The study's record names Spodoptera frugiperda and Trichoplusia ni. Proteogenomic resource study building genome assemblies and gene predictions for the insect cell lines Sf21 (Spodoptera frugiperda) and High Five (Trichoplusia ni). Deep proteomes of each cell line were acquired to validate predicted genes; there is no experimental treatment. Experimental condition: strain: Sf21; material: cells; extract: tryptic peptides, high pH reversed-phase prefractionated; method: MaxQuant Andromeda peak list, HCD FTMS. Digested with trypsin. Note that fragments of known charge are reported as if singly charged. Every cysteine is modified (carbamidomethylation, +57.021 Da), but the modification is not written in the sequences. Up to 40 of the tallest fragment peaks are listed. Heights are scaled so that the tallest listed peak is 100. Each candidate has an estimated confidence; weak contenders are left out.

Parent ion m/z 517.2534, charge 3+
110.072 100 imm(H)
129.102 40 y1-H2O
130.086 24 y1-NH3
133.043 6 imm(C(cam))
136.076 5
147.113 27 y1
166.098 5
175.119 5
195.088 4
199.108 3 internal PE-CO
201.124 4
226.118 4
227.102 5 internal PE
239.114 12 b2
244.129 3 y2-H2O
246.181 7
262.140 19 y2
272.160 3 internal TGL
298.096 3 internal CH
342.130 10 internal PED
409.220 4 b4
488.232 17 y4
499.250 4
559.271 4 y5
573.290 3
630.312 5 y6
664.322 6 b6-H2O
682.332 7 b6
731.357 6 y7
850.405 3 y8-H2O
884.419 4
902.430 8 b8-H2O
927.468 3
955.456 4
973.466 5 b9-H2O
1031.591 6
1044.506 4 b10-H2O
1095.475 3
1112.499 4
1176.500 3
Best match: HTGLLCHTAAPEDK
Chance of being right: 99%
Modifications: only the fixed ones
Chemical formula: C65H104N20O22S
Calculated monoisotopic mass: 1548.7355 Da
Error: +1.9 ppm
Matched intensity: 82%
Bonds covered: 9 of 13
Observed mass: 1548.738 Da
Order not fixed by the main ion series: H1-T2, G3-L4, L5-C6, P11-E12